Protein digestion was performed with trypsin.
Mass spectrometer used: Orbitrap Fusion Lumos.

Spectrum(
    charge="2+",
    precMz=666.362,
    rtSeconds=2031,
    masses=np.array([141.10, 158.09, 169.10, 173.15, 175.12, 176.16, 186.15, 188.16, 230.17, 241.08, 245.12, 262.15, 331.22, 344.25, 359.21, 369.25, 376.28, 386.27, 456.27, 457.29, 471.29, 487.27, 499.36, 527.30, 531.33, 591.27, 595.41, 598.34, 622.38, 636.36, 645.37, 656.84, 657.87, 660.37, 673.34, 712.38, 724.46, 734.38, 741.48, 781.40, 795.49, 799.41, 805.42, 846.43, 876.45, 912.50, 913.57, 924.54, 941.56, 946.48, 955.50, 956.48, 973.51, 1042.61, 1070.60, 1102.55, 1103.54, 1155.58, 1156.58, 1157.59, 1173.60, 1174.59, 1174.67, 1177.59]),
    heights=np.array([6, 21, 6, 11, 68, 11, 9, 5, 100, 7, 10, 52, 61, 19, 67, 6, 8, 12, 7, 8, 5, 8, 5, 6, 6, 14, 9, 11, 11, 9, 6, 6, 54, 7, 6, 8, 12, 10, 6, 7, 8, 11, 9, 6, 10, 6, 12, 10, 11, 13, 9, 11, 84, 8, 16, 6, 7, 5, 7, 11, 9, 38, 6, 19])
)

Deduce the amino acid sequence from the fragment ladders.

At charge 2+, a precursor m/z of 666.362 gives a neutral mass of 1330.709 Da.

Here is the y series, read from the C-terminus and starting from water plus a proton (19.018):
y1 175.12: +156.10 = R
y 734.38: +559.26 = a stretch that the mass alone does not identify
y 805.42: +71.04 = A
y 876.45: +71.03 = A
y 973.51: +97.06 = P
Last y ion to whole peptide (MH+): 358.21 = E with the terminal +229.16

b ions, from the N-terminus, starting at a proton (1.007):
b1 359.21: +358.20 = E with the terminal +229.16
b2 456.27: +97.06 = P
b3 527.30: +71.03 = A
b4 598.34: +71.04 = A
b 712.38: +114.04 = a gap consistent with N, or G + G
b 799.41: +87.03 = S
b 912.50: +113.09 = L/I
b 1157.59: +245.09 = a gap that may be M + N (this step gives no order)
Step from the final b ion to the whole peptide (MH+ - H2O): 156.12 = R

Together the steps give [+229.1629]-EPAA[gap 114.04]SL[gap 245.09]R, with each open stretch written as its mass. Mass does not tell L from I, so L stands for either.

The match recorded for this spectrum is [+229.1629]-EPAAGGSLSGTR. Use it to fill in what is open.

The gap of 114.04 is GG, calculated 114.043.
The gap of 245.09 is SGT, calculated 245.101.
The peptide's calculated mass is 1330.704 Da.

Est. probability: 99%
Labelled peaks: y1 +R at 175.12 | y8 at 734.38 | y9 +A at 805.42 | y10 +A at 876.45 | y11 +P at 973.51 | b1 +[+229.1629]-E at 359.21 | b2 +P at 456.27 | b3 +A at 527.30 | b4 +A at 598.34 | b6 +GG at 712.38 | b7 +S at 799.41 | b8 +L at 912.50 | b11 +SGT at 1157.59 | y1-NH3 at 158.09 | y11-H2O at 955.50 | y11-NH3 at 956.48 | b7-H2O at 781.40 | a1 at 331.22 | PA-CO internal at 141.10 | PA internal at 169.10 | cleaved tag at 230.17
Probably co-isolated: [+229.1629]-QEADEATLAR, charge 2, m/z 666.85; its peaks: b2 at 487.27 | y5 at 531.33 | y6 at 660.37 | b4 at 673.34 | y8 at 846.43